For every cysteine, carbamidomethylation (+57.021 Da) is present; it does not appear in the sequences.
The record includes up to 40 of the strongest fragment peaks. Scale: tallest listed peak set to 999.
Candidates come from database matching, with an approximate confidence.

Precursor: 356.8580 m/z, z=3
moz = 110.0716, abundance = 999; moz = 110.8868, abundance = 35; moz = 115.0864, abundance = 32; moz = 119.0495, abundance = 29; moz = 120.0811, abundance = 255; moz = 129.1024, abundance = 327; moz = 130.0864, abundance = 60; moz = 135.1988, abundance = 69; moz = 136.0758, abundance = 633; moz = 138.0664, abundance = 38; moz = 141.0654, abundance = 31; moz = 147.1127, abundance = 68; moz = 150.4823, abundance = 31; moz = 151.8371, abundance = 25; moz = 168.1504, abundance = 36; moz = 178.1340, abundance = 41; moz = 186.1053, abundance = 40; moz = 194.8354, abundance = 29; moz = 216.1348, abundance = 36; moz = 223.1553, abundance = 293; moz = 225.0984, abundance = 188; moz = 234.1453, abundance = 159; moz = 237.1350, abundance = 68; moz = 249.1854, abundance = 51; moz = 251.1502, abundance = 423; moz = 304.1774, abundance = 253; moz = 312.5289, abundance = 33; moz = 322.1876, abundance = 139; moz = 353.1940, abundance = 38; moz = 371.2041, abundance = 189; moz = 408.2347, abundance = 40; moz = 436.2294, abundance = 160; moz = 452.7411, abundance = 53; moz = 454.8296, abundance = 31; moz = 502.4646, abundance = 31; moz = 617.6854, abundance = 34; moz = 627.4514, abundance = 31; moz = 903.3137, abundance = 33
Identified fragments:
y(1) +K: 147.1127
y(2) +S: 234.1453
y(3) +H: 371.2041
y(3) 2+: 186.1053
b(2) +HL: 251.1502
b(3) +A: 322.1876
b(4) +N: 436.2294
y(1)-H2O: 129.1024
y(1)-NH3: 130.0864
y(2)-H2O: 216.1348
y(3)-H2O: 353.1940
b(3)-H2O: 304.1774
a(2): 223.1553
a(4): 408.2347
int. HS: 225.0984
int. VH: 237.1350
H immonium: 110.0716
Y immonium: 136.0758
Proposed peptide: HLANYVHSK - 0.99
Molecular formula: C48H73N15O13 | Calculated mass: 1067.5512 Da | Mass error: +0.9 ppm | Cleavages seen: 6 of 8 | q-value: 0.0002 | Protein: Alpha-galactosidase A (Gla, P51569) | Protein's organism: Mus musculus | Measured neutral mass: 1067.552 Da

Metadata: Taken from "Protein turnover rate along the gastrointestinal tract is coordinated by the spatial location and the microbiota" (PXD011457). Origin (species): Mus musculus. Conditions of this sample: fraction: SAX fraction pH 11. The enzyme used for digestion was trypsin. Fragmentation | HCD.